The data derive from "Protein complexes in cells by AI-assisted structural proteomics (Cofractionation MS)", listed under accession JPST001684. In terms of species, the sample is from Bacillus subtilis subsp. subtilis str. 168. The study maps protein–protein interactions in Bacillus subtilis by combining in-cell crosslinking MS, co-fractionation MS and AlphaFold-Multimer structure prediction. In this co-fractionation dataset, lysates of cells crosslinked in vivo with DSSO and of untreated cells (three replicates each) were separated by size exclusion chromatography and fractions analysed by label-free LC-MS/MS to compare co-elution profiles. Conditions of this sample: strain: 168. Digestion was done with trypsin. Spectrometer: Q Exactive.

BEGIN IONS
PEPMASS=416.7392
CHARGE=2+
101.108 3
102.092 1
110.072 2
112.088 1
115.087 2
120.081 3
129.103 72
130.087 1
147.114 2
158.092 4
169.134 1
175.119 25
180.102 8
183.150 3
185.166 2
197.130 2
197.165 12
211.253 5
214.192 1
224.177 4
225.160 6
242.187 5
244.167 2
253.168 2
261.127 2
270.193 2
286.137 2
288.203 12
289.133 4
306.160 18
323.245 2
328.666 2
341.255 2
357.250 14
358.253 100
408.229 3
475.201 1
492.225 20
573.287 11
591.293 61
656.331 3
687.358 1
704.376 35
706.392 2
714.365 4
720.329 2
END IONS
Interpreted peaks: 175.119 y_1, 306.160 y_2, 492.225 y_4, 591.293 y_5, 704.376 y_6, 242.187 b_2, 341.255 b_3, 158.092 y_1-NH3, 289.133 y_2-NH3, 475.201 y_4-NH3, 573.287 y_5-H2O, 224.177 b_2-H2O, 225.160 b_2-NH3, 323.245 b_3-H2O, 101.108 a_1, 214.192 a_2, 408.229 prec-NH3++, 112.088 imm. R-NH3
Sequences that fit:
1. KLVGEMR: near certain
PTMs: none
Formula: C35H65N11O10S
Explained intensity: 44%
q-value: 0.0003
Protein's organism: Bacillus subtilis
Precursor neutral mass: 831.464 Da
Residues the ladder does not order: G4-E5